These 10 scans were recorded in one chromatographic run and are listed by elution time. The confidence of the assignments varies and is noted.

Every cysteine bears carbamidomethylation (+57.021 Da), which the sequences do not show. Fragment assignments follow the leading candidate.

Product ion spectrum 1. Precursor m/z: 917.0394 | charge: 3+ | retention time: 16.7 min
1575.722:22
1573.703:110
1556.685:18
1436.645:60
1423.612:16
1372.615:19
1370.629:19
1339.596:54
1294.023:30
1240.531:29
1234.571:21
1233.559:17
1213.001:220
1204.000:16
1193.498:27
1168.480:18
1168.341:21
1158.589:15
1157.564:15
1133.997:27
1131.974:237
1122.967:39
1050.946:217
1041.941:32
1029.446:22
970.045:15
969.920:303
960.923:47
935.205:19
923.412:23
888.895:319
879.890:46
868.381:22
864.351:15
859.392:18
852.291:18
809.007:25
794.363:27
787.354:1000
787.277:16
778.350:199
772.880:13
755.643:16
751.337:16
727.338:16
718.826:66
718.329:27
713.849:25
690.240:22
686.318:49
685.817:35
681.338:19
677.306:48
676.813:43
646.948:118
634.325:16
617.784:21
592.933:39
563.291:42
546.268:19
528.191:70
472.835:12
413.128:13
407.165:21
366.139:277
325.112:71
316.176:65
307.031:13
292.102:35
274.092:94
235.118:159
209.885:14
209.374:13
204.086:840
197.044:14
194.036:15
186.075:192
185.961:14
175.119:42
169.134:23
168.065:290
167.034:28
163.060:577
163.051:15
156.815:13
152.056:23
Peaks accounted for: y1 +R at 175.119; y4 +PYQ at 563.291; y5 +A at 634.325; y6 +C at 794.363; y7 +E at 923.412; y10 +PVN at 1233.559; b2 +HP at 235.118; y4-NH3 at 546.268; b3-H2O at 316.176; HexNAc-2H2O oxonium at 168.065; HexNAc-H2O oxonium at 186.075; HexNAc oxonium at 204.086; HexHexNAc oxonium at 366.139; Hex2HexNAc oxonium at 528.191; Y2^3+ at 592.933; Y3^3+ at 646.948; Y0^2+ at 685.817; Y1^2+ at 787.354; Y2^2+ at 888.895; Y3^2+ at 969.920; Y4^2+ at 1050.946; Y5^2+ at 1131.974; Y0 at 1370.629; Y1 at 1573.703; Y0^2+ isotope at 686.318; y10 isotope at 1234.571
Peptide call: HPVNECAPYQR with an N-glycan of about 1378 Da, composition not settled, 90%

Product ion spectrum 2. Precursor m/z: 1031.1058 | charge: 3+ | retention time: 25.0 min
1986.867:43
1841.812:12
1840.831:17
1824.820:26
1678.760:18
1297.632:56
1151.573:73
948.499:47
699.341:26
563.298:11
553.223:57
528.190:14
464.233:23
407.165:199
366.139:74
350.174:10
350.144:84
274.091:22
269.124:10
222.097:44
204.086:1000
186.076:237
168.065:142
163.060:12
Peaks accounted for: y3 +WMK at 464.233; y4 +V at 563.298; b3-H2O at 269.124; HexNAc-2H2O oxonium at 168.065; HexNAc-H2O oxonium at 186.076; HexNAc oxonium at 204.086; HexHexNAc oxonium at 366.139; Hex2HexNAc oxonium at 528.190; Y0 at 948.499; Y1 at 1151.573; Y1+Fuc at 1297.632; Y4 at 1678.760; Y5 at 1840.831
Peptide call: NATVVWMK plus an N-glycan near 2143 Da; its composition is open, 90%

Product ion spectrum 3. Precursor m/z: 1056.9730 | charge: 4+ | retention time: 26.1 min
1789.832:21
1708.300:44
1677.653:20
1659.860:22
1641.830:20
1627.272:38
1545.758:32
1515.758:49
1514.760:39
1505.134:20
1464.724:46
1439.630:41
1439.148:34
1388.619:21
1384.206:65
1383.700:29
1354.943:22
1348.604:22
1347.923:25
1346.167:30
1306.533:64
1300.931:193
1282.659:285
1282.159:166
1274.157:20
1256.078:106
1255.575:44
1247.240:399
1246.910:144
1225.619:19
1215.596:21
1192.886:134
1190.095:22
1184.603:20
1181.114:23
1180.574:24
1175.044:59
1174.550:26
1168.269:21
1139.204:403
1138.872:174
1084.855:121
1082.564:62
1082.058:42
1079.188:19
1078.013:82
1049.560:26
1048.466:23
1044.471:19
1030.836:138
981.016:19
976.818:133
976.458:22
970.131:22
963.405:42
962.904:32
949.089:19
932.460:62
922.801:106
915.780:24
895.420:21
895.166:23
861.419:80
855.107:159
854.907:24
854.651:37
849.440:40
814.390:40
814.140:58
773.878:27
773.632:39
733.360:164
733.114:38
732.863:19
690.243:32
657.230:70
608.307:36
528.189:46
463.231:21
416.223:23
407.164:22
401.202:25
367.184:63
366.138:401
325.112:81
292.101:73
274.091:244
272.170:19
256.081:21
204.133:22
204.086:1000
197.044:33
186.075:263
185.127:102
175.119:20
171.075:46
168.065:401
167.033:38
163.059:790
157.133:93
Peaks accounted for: y2 +GK at 204.133; y4 +CV at 463.231; b2 +IA at 185.127; b4 +TD at 401.202; b8 at 849.440; b10 +TV at 1049.560; b8-H2O^2+ at 416.223; a2 at 157.133; HexNAc-2H2O oxonium at 168.065; HexNAc-H2O oxonium at 186.075; HexNAc oxonium at 204.086; HexHexNAc oxonium at 366.138; Hex2HexNAc oxonium at 528.189; Y3^4+ at 732.863; Y1^3+ at 855.107; Y2^3+ at 922.801; Y3^3+ at 976.818; Y4^3+ at 1030.836; Y5^3+ at 1084.855; Y1^2+ at 1282.159; Y2^2+ at 1383.700; Y3^2+ at 1464.724; Y4^2+ at 1545.758; Y3^4+ isotope at 733.114; Y1^2+ isotope at 1282.659; Y2^2+ isotope at 1384.206
Peptide call: IATDPTIHTVPEGRPVNVCVGK with an N-glycan of about 1865 Da, composition not settled, 90%

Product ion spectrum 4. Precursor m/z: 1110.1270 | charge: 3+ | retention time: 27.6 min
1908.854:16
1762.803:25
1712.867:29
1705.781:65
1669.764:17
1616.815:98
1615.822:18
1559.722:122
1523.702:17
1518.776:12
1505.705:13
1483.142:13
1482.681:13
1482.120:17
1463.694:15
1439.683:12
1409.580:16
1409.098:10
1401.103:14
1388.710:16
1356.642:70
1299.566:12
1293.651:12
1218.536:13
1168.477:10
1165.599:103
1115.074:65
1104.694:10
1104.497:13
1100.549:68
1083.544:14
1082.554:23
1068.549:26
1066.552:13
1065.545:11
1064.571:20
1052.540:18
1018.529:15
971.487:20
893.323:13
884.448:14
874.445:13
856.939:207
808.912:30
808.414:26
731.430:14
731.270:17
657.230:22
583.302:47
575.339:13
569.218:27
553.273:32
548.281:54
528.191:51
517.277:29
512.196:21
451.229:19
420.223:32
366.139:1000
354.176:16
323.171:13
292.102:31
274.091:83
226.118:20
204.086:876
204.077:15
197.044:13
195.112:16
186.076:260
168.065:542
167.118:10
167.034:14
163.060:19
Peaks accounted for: y5 at 575.339; y7 +GV at 731.430; y10 +TSY at 1082.554; y10-H2O at 1064.571; y10-NH3 at 1065.545; HexNAc-2H2O oxonium at 168.065; HexNAc-H2O oxonium at 186.076; HexNAc oxonium at 204.086; HexHexNAc oxonium at 366.139; HexHexNAcFuc oxonium at 512.196; Hex2HexNAc oxonium at 528.191; Y0 at 1356.642; Y1 at 1559.722; Y1+Fuc at 1705.781; Y2 at 1762.803; Y2+Fuc at 1908.854; y10-NH3 isotope at 1066.552
Peptide call: NCTSYGVLDISK plus an N-glycan near 1972 Da; its composition is open, 90%

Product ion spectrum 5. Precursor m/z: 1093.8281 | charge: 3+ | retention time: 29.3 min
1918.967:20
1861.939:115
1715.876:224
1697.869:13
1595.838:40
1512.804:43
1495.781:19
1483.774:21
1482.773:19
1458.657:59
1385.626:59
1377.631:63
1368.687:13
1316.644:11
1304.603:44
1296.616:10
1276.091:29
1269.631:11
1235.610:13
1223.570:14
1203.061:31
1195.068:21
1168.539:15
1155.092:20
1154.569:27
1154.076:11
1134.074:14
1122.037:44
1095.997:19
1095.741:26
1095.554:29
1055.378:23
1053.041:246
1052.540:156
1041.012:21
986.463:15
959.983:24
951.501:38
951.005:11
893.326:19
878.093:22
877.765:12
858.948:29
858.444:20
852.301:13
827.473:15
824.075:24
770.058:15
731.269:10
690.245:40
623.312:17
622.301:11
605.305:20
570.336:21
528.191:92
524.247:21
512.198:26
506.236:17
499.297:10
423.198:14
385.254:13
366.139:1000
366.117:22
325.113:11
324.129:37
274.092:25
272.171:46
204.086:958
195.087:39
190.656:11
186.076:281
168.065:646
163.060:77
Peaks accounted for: b2 +GH at 195.087; b3 +E at 324.129; b4 +V at 423.198; b5 +T at 524.247; b6 +V at 623.312; b15 at 1482.773; b5-H2O at 506.236; b6-H2O at 605.305; HexNAc-2H2O oxonium at 168.065; HexNAc-H2O oxonium at 186.076; HexNAc oxonium at 204.086; HexHexNAc oxonium at 366.139; Hex2HexNAc oxonium at 528.191; Y4^3+ at 877.765; Y0^2+ at 951.005; Y1^2+ at 1052.540; Y2^2+ at 1154.076; Y4^3+ isotope at 878.093; Y1^2+ isotope at 1053.041; Y2^2+ isotope at 1154.569; b15 isotope at 1483.774
Peptide call: GHEVTVLTSSASTLVNASK carrying about 1378 Da of N-glycan of unsettled composition, 90%

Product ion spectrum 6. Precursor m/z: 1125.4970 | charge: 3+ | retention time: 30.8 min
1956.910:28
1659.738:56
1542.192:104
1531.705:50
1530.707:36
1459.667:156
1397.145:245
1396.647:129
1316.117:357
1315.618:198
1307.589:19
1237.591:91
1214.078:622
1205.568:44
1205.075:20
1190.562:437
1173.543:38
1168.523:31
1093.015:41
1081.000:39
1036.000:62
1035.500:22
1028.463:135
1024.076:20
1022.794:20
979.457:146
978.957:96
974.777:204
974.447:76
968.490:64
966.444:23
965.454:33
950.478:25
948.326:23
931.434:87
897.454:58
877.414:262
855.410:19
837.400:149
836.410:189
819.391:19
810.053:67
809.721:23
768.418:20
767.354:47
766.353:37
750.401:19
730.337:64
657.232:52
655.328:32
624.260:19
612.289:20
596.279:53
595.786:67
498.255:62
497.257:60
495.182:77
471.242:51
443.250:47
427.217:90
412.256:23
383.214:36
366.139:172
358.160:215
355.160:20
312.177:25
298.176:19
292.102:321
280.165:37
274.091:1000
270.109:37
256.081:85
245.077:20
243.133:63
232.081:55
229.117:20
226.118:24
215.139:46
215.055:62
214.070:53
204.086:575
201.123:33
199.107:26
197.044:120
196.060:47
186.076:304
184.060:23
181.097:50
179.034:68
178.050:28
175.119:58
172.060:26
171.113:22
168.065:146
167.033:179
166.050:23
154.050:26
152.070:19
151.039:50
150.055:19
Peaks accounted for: y1 +R at 175.119; y2 +H at 312.177; y3 +A at 383.214; y4 +N at 497.257; y7 +PQN at 836.410; y8 +E at 965.454; y10 +PQ at 1190.562; y10^2+ at 595.786; y13 +PGD at 1459.667; y13^2+ at 730.337; y14 +A at 1530.707; y15 +E at 1659.738; y18 +PTV at 1956.910; y18^2+ at 978.957; y19^2+ +L at 1035.500; y20^2+ +D at 1093.015; b2 +LE at 243.133; b3 +D at 358.160; b4 +L at 471.242; b7 +PTV at 768.418; b8 +E at 897.454; b9 +A at 968.490; b12 +PGD at 1237.591; y7-NH3 at 819.391; y10-NH3 at 1173.543; b7-H2O at 750.401; b9-H2O at 950.478; a2 at 215.139; a4 at 443.250; HexNAc-2H2O oxonium at 168.065; HexNAc-H2O oxonium at 186.076; HexNAc oxonium at 204.086; NeuAc-H2O oxonium at 274.091; NeuAc oxonium at 292.102; HexHexNAc oxonium at 366.139; HexHexNAcNeuAc oxonium at 657.232; Y0^3+ at 809.721; Y1^3+ at 877.414; Y0^2+ at 1214.078; Y1^2+ at 1315.618; internal-PT-CO at 171.113; internal-PT-H2O at 181.097; internal-PT at 199.107; internal-TV at 201.123; internal-PQ at 226.118; internal-DL at 229.117; internal-ED at 245.077; internal-PGD at 270.109; internal-PTV-H2O at 280.165; internal-PTV at 298.176; internal-PQE at 355.160; internal-DLPT at 427.217; internal-PTVEA at 498.255; internal-PGDPQE at 624.260; y18^2+ isotope at 979.457; Y1^2+ isotope at 1316.117; y14 isotope at 1531.705
Peptide call: LEDLPT[Glycan:O-HexNAc1Hex1NeuAc2]VEAPGDPQEPQNNAHR, 90%

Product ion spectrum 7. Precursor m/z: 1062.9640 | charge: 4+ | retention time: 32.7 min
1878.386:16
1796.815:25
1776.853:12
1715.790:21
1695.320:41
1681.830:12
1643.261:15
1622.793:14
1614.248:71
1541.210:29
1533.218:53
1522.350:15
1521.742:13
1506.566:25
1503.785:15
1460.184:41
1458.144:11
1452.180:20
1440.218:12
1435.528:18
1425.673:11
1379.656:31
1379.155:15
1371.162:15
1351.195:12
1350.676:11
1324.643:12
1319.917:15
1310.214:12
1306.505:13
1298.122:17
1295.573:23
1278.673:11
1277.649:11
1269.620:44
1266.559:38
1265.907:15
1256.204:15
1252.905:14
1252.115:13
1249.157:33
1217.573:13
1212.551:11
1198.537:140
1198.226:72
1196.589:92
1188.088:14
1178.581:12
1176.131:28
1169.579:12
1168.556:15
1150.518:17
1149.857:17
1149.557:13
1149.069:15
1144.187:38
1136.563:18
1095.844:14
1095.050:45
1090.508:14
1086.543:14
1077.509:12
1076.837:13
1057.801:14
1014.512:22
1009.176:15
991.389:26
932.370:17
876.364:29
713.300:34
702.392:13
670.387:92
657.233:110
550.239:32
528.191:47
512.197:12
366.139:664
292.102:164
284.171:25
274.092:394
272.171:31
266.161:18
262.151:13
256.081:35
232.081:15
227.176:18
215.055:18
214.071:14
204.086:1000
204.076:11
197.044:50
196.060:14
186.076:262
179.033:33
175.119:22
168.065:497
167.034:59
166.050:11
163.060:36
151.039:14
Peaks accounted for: no ion series assigned
Peptide call: no peptide assigned

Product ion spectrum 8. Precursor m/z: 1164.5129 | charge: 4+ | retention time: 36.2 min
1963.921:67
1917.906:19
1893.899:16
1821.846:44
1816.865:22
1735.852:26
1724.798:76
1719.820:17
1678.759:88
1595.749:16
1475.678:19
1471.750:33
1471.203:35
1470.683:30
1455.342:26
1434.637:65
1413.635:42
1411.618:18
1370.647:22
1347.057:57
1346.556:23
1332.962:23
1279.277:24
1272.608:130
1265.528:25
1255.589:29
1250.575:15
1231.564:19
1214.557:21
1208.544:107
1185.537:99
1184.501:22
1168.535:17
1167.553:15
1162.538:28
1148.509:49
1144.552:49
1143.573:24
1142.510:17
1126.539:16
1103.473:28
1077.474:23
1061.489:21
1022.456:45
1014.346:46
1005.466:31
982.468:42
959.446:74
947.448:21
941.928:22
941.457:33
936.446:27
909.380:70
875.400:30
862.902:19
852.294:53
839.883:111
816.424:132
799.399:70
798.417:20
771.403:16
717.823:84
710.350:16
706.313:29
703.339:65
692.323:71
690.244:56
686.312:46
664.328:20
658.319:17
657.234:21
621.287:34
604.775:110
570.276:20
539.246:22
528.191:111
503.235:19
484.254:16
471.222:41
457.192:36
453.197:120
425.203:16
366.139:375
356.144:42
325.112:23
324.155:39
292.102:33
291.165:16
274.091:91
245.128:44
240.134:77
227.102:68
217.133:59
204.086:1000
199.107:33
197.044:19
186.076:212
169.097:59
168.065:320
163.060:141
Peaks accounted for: no ion series assigned
Peptide call: not identified

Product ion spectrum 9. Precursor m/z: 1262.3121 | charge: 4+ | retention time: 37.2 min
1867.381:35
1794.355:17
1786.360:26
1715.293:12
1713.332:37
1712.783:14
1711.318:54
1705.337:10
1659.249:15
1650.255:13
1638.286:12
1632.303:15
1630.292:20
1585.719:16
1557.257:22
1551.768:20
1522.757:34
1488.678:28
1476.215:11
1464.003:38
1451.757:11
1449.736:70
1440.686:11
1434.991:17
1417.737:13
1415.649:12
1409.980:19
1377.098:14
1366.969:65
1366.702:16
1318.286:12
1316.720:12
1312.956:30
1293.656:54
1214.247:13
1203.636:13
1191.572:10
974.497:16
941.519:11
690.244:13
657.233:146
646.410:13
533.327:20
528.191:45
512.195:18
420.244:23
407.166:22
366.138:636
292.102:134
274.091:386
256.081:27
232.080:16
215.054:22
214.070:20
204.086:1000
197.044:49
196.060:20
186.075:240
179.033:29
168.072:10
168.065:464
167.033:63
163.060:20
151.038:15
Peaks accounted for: y4 at 420.244; y5 +L at 533.327; y6 +L at 646.410; y10 at 1203.636; y11 +I at 1316.720; HexNAc-2H2O oxonium at 168.065; HexNAc-H2O oxonium at 186.075; HexNAc oxonium at 204.086; NeuAc-H2O oxonium at 274.091; NeuAc oxonium at 292.102; HexHexNAc oxonium at 366.138; HexHexNAcFuc oxonium at 512.195; Hex2HexNAc oxonium at 528.191; HexHexNAcNeuAc oxonium at 657.233; Y1^2+ at 1449.736; Y1+Fuc^2+ at 1522.757; Y3^2+ at 1632.303; Y4^2+ at 1713.332; Y5^2+ at 1794.355
Peptide call: M[Oxidation]VSHHN[Glycan:HexNAc4Hex5Fuc1NeuAc2]LTTGATLINEQWLLTTAK, 90%

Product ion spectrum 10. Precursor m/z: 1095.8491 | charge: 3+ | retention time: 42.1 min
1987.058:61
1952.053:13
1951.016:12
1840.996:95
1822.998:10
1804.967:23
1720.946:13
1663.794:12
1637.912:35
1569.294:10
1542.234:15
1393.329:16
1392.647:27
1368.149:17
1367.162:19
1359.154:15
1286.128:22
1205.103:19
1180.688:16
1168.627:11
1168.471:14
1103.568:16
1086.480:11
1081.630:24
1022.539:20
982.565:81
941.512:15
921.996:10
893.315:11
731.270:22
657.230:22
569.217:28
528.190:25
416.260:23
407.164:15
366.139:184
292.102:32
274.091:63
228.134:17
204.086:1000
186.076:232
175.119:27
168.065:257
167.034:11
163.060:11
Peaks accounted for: y1 +R at 175.119; y3 +QL at 416.260; y8 at 982.565; y9 +V at 1081.630; b2 +NL at 228.134; HexNAc-2H2O oxonium at 168.065; HexNAc-H2O oxonium at 186.076; HexNAc oxonium at 204.086; HexHexNAc oxonium at 366.139; Hex2HexNAc oxonium at 528.190; Y2^2+ at 1022.539; Y3^2+ at 1103.568; Y0 at 1637.912; Y1 at 1840.996; Y1+Fuc at 1987.058
Peptide call: NLTEVVPQLLDQLR with an N-glycan of about 1648 Da, composition not settled, 90%

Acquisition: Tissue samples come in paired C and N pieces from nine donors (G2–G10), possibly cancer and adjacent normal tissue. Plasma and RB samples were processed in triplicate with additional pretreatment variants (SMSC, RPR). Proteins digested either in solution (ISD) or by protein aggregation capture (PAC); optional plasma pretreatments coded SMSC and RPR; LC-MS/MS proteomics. Proteins were subjected to digestion with trypsin. Fragmentation used: HCD.